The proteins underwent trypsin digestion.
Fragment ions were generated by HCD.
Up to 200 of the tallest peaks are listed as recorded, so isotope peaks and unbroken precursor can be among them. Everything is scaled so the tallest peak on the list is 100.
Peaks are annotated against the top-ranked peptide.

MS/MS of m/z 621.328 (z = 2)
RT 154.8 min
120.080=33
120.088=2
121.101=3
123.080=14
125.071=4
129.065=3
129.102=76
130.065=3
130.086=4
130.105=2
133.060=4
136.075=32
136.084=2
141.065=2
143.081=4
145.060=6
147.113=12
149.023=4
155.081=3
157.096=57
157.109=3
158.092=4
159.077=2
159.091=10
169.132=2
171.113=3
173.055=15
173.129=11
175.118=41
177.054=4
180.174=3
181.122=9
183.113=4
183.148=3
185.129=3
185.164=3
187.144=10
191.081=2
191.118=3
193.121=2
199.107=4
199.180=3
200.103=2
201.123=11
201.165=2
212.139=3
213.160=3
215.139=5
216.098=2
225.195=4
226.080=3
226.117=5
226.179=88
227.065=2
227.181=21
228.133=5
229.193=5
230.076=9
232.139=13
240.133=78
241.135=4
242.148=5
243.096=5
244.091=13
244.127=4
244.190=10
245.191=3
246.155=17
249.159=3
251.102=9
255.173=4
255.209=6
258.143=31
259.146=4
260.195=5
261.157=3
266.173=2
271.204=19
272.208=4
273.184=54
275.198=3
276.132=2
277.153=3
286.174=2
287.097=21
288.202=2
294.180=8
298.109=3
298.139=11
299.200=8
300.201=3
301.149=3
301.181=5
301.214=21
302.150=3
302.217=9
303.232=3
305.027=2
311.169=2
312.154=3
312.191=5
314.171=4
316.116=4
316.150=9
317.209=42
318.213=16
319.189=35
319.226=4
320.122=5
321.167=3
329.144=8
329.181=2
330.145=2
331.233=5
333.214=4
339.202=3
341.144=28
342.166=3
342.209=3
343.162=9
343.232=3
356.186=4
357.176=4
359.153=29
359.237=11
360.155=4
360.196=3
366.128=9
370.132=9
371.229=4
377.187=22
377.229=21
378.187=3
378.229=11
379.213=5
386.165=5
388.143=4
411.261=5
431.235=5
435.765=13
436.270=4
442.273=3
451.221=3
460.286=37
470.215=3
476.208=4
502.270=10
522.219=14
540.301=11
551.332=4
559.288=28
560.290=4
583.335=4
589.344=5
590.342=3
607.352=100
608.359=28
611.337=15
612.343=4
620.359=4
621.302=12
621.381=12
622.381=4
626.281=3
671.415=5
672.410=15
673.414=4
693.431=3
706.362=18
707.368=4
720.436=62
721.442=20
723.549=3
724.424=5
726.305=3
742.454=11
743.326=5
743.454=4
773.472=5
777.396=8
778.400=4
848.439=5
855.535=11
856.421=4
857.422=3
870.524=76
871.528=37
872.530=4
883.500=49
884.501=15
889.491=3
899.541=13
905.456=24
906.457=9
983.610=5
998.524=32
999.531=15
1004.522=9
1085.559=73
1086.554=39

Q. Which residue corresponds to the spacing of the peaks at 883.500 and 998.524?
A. It works out to 115.024, which fits aspartate (D) (residue mass 115.027).

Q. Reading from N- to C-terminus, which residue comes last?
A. Arginine, i.e. R.

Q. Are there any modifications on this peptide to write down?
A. Yes, this peptide carries carbamylation on the N-terminus.

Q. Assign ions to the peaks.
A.
y1+: 175.12
y2+: 246.16
y3+: 359.24
y4+: 460.29
y5+: 607.35
y6+: 720.44
y7+: 883.50
y8+: 998.52
y9+: 1085.56
b1+: 157.10
b2+: 244.13
b3+: 359.15
b4+: 522.22
y1-H2O+: 157.11
y1-NH3+: 158.09
y3-NH3+: 342.21
y4-H2O+: 442.27
y5-H2O+: 589.34
b2-H2O+: 226.12
b3-H2O+: 341.14
a1+: 129.10
int. TLA: 286.17
int. SDY: 366.13
immonium F: 120.08
immonium Y: 136.08
a1+ 13C: 130.11
b3+ 13C: 360.16
y5-H2O+ 13C: 590.34
y5+ 13C: 608.36
y6+ 13C: 721.44
y7+ 13C: 884.50
y8+ 13C: 999.53
y9+ 13C: 1086.55

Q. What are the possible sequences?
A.
#1 [Carbamyl]-LSDYLFTLAR	0.99

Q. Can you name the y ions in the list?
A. y1, y2, y3, y4, y5, y6, y7, y8 and y9.

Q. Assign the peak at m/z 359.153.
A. m/z 359.153, ion b3+, the first 3 residues (LSD), charge 1+.

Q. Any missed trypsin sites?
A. None present.

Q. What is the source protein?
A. Corrinoid adenosyltransferase MMAB (MMAB, Q96EY8), residues 216 to 225.